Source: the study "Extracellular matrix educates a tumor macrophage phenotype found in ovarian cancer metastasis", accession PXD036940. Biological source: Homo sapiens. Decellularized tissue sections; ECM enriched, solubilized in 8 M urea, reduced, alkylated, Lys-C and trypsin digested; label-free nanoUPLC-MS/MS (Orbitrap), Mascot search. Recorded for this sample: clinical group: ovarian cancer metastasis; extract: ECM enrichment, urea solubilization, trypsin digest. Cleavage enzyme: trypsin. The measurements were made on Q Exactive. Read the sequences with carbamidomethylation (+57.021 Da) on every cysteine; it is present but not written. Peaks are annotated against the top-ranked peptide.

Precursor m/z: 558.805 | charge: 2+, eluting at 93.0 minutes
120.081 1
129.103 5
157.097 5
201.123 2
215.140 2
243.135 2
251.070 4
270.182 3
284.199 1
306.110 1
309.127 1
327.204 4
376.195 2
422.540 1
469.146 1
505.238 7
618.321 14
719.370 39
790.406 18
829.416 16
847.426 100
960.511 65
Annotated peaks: {"376.195": "y3 +NSR", "505.238": "y4 +E", "618.321": "y5 +I", "719.370": "y6 +T", "790.406": "y7 +A", "847.426": "y8 +G", "960.511": "y9 +L", "157.097": "b1 +[Carbamyl]-I", "270.182": "b2 +L", "327.204": "b3 +G", "829.416": "y8-H2O", "129.103": "a1", "215.140": "internal TI", "243.135": "internal IE"}
Match: [Carbamyl]-ILGATIENSR
P(correct): 85%
Other contenders: something unlisted, 15%
Modifications: carbamylation on the N-terminus | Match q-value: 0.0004 | Source protein: Keratin, type I cytoskeletal 19 (KRT19, P08727) | Protein positions: 141-150 | Species: Homo sapiens | Precursor neutral mass: 1115.595 Da | Residues the ladder does not order: N8-R10